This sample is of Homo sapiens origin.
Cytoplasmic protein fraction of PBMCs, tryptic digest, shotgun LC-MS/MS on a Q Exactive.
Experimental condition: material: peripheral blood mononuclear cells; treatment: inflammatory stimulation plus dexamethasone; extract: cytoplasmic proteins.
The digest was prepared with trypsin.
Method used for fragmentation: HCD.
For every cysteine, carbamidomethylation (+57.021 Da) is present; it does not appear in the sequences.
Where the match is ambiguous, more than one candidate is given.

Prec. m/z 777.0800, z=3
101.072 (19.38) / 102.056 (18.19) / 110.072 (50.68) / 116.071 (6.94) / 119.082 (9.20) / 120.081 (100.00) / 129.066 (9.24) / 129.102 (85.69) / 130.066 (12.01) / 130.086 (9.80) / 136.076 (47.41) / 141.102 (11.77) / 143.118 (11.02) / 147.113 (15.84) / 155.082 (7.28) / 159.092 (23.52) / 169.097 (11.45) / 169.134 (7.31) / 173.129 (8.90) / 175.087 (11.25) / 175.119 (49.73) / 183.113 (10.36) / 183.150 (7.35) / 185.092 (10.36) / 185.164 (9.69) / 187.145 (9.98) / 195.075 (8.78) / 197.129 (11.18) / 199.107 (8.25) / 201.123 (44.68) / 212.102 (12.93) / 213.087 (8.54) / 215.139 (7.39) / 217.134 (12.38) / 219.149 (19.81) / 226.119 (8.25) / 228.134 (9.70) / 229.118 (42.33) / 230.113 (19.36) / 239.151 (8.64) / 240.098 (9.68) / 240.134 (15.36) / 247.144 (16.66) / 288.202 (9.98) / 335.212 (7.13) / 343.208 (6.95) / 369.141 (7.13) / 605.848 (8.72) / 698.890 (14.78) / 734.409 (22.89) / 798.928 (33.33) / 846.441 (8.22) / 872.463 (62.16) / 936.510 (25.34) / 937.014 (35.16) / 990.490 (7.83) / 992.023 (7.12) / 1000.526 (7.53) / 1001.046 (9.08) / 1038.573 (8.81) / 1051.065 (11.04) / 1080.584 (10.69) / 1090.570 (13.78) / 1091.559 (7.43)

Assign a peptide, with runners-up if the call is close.
VETQKFEAWLAEVEGRLPAR (confidence 99%)

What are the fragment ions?
101.072 (imm(Q)), 102.056 (imm(E)), 120.081 (imm(F)), 141.102 (int PA-CO), 159.092 (imm(W)), 169.097 (int PA), 175.119 (y1), 201.123 (a2), 212.102 (int TQ-H2O), 229.118 (b2), 230.113 (int TQ), 335.212 (y6++), 343.208 (y3), 605.848 (y11++), 698.890 (y12++), 734.409 (y13++), 798.928 (y14++), 872.463 (y15++), 936.510 (y16++), 937.014 (y16++ 13C), 992.023 (y17-NH3++), 1051.065 (y18++), 1080.584 (y10-NH3)